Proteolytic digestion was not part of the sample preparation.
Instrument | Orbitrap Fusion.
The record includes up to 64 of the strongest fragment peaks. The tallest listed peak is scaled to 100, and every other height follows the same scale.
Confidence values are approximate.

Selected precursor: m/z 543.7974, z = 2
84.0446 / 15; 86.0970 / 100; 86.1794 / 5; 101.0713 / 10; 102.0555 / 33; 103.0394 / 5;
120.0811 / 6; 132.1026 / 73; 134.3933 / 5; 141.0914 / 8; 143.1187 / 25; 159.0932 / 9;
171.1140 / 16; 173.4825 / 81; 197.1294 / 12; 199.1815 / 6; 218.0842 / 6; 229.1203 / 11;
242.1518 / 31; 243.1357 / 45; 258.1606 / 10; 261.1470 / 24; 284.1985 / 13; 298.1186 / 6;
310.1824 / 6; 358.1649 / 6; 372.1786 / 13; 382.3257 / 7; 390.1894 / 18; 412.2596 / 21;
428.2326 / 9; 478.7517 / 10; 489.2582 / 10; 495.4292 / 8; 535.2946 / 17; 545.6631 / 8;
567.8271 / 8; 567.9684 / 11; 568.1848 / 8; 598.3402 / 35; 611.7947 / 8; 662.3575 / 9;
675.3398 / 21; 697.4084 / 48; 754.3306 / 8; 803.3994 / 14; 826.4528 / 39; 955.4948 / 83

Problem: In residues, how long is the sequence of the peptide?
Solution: The peptide is 9 residues long.

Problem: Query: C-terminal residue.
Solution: L/I (leucine or isoleucine).

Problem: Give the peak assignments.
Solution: {"Imm-E-H2O": 84.0446, "Imm-L/I": 86.0970, "Imm-Q": 101.0713, "Imm-E": 102.0555, "y1": 132.1026, "a2": 143.1187, "Imm-W": 159.0932, "b2": 171.1140, "internal VE": 229.1203, "internal LQ": 242.1518, "y2-H2O": 243.1357, "y2": 261.1470, "b3": 284.1985, "internal VEE": 358.1649, "y3-H2O": 372.1786, "y3": 390.1894, "b4": 412.2596, "internal LQW": 428.2326, "y4": 489.2582, "b5": 598.3402, "y5": 675.3398, "b6": 697.4084, "y6": 803.3994, "b7": 826.4528, "b8": 955.4948}

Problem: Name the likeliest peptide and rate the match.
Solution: AVLQWVEEL, 99%

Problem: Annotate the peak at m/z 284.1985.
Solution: That's b3 at m/z 284.1985, in other words the first 3 residues (AVL), charge 1+.

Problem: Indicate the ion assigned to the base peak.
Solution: m/z 86.0970: Imm-L/I, the immonium ion of leucine or isoleucine.

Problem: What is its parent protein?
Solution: Bromodomain adjacent to zinc finger domain protein 2A (BAZ2A, Q9UIF9), residues 1516 to 1524.